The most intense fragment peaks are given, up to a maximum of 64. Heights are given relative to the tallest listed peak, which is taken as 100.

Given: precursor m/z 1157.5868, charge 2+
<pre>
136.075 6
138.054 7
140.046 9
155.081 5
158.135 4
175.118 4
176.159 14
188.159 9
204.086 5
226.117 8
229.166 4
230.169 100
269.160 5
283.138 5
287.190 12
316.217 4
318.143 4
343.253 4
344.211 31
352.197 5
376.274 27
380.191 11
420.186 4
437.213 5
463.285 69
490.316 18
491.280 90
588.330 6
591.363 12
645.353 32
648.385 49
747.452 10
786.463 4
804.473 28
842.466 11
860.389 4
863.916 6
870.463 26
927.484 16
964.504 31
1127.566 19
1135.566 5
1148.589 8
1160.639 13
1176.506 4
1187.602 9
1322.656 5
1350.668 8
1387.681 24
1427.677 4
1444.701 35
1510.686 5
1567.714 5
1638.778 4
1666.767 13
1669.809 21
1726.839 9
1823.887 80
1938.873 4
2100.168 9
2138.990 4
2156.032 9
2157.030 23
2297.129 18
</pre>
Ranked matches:
1. [+229.1629]-GGFPGPQGPYYC[+57.0215]GVGTNK[+229.1629] (0.99)
Molecular formula: C99[13C]8H158N24[15N]2O29S
Calculated mass: 2313.1618 Da
Precursor error: -1.2 ppm
Protein match: Glutamine synthetase (NEMVEDRAFT_v1g243257, A7S6S5)
Position in protein: 155-172
Protein's organism: Nematostella vectensis
Neutral mass: 2313.159 Da
Annotated peaks:
<pre>
136.075 6 (immonium Y)
138.054 7 (n/a)
140.046 9 (n/a)
155.081 5 (internal-PG)
158.135 4 (n/a)
175.118 4 (n/a)
176.159 14 (n/a)
188.159 9 (n/a)
204.086 5 (n/a)
226.117 8 (internal-PQ)
229.166 4 (n/a)
230.169 100 (whole tag)
269.160 5 (n/a)
283.138 5 (internal-GPQ)
287.190 12 (b(1))
316.217 4 (a(2))
318.143 4 (internal-GPY)
343.253 4 (n/a)
344.211 31 (b(2))
352.197 5 (n/a)
376.274 27 (y(1))
380.191 11 (internal-PGPQ)
420.186 4 (n/a)
437.213 5 (internal-PGPQG)
463.285 69 (a(3))
490.316 18 (y(2))
491.280 90 (b(3))
588.330 6 (b(4))
591.363 12 (y(3))
645.353 32 (b(5))
648.385 49 (y(4))
747.452 10 (y(5))
786.463 4 (y(6)-H2O)
804.473 28 (y(6))
842.466 11 (a(7))
860.389 4 (n/a)
863.916 6 (y(14)++)
870.463 26 (b(7))
927.484 16 (b(8))
964.504 31 (y(7))
1127.566 19 (y(8))
1135.566 5 (n/a)
1148.589 8 (n/a)
1160.639 13 (n/a)
1176.506 4 (n/a)
1187.602 9 (b(10))
1322.656 5 (n/a)
1350.668 8 (b(11))
1387.681 24 (y(10))
1427.677 4 (y(11)-NH3)
1444.701 35 (y(11))
1510.686 5 (b(12))
1567.714 5 (b(13))
1638.778 4 (a(14))
1666.767 13 (b(14))
1669.809 21 (y(13))
1726.839 9 (y(14))
1823.887 80 (y(15))
1938.873 4 (n/a)
2100.168 9 (n/a)
2138.990 4 (n/a)
2156.032 9 (n/a)
2157.030 23 (n/a)
2297.129 18 (n/a)
</pre>

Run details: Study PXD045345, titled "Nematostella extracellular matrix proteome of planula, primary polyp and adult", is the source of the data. Material from Nematostella vectensis was analysed. Conditions of this sample: material: decellularized mesoglea (extracellular matrix). Digestion protease: trypsin. Spectrometer: Q Exactive.